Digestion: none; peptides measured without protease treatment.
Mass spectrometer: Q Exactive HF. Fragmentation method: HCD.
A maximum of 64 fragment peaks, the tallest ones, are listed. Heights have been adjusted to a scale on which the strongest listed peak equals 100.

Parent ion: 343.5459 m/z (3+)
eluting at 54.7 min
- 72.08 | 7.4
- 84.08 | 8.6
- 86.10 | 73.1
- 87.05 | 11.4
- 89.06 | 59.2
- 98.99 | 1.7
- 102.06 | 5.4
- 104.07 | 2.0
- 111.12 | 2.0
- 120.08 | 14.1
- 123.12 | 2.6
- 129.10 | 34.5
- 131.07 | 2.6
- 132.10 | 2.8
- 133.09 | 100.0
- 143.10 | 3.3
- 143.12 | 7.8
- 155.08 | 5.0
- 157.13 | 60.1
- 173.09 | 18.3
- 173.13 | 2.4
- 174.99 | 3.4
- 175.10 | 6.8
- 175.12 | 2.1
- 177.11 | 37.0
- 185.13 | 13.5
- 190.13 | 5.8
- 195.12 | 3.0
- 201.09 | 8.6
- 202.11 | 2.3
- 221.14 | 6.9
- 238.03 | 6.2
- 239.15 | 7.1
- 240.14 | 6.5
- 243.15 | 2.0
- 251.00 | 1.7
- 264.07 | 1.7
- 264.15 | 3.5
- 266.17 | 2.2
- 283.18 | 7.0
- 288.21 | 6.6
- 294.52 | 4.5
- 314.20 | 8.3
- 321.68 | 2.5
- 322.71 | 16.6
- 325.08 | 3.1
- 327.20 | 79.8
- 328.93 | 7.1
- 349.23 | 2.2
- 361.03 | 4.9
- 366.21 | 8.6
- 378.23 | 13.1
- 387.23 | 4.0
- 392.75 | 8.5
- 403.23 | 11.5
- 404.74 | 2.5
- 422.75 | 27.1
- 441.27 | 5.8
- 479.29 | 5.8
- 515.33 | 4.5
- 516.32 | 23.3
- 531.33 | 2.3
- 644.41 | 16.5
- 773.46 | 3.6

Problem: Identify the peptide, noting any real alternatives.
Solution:
- ALAEKLDRL - 99%

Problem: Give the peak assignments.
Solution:
ion	m/z
immonium K-NH3	84.08
immonium L/I	86.10
immonium E	102.06
y1	132.10
a2	157.13
b2	185.13
y2	288.21
y5-NH3++	314.20
y5++	322.71
y6-H2O++	378.23
y6++	387.23
y3	403.23
y7++	422.75
y8++	479.29
y4	516.32
y5	644.41
y6	773.46